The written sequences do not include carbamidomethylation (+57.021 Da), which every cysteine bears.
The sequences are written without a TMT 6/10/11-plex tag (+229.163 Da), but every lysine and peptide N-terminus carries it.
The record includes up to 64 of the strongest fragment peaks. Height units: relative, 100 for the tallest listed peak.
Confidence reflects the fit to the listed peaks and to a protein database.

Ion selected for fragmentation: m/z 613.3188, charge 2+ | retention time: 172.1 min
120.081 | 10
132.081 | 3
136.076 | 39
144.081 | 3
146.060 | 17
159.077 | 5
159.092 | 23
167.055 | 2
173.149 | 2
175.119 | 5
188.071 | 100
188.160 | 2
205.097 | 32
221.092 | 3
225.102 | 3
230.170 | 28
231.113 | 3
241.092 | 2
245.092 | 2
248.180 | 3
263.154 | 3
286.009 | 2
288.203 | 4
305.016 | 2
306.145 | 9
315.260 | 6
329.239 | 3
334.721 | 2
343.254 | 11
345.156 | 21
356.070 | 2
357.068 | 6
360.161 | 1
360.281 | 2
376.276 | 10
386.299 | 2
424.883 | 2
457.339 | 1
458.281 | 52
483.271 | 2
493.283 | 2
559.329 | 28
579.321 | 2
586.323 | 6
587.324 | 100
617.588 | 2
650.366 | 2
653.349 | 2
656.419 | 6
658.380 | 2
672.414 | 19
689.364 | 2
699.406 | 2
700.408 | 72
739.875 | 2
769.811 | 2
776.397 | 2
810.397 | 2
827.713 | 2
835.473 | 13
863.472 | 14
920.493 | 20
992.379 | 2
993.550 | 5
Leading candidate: LDELYGTW
Estimated confidence: very strong
Formula: C55[13C]4H85N10[15N]O17; Matched intensity: 67%; Bonds covered: 7 of 7; Species: Homo sapiens; Precursor neutral mass: 1224.623 Da; Order taken from the database: none
Identified fragments:
120.081 | 10 (?)
132.081 | 3 (?)
136.076 | 39 (Y immonium)
144.081 | 3 (?)
146.060 | 17 (?)
159.077 | 5 (internal-GT)
159.092 | 23 (W immonium)
167.055 | 2 (?)
173.149 | 2 (?)
175.119 | 5 (?)
188.071 | 100 (?)
188.160 | 2 (?)
205.097 | 32 (y1)
221.092 | 3 (internal-YG)
225.102 | 3 (?)
230.170 | 28 (whole tag)
231.113 | 3 (?)
241.092 | 2 (?)
245.092 | 2 (?)
248.180 | 3 (?)
263.154 | 3 (?)
286.009 | 2 (?)
288.203 | 4 (?)
305.016 | 2 (?)
306.145 | 9 (y2)
315.260 | 6 (a1)
329.239 | 3 (?)
334.721 | 2 (?)
343.254 | 11 (b1)
345.156 | 21 (y3-H2O)
356.070 | 2 (?)
357.068 | 6 (?)
360.161 | 1 (?)
360.281 | 2 (?)
376.276 | 10 (?)
386.299 | 2 (?)
424.883 | 2 (?)
457.339 | 1 (?)
458.281 | 52 (b2)
483.271 | 2 (?)
493.283 | 2 (?)
559.329 | 28 (a3)
579.321 | 2 (?)
586.323 | 6 (?)
587.324 | 100 (b3)
617.588 | 2 (?)
650.366 | 2 (?)
653.349 | 2 (?)
656.419 | 6 (?)
658.380 | 2 (?)
672.414 | 19 (a4)
689.364 | 2 (?)
699.406 | 2 (?)
700.408 | 72 (b4)
739.875 | 2 (?)
769.811 | 2 (?)
776.397 | 2 (?)
810.397 | 2 (?)
827.713 | 2 (?)
835.473 | 13 (a5)
863.472 | 14 (b5)
920.493 | 20 (b6)
992.379 | 2 (?)
993.550 | 5 (?)

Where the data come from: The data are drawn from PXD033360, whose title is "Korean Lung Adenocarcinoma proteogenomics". Species of origin: Homo sapiens. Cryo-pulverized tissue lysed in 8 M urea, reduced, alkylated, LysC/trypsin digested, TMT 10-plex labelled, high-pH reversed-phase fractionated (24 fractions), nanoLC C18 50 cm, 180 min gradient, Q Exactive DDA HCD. Conditions of this sample: material: lung tissue; clinical group: never-smoker lung adenocarcinoma without EGFR or ALK alteration; extract: tryptic peptides, high-pH reversed-phase fraction, global proteome; fraction: 10. Enzyme: trypsin. Which instrument and fragmentation? Q Exactive and HCD.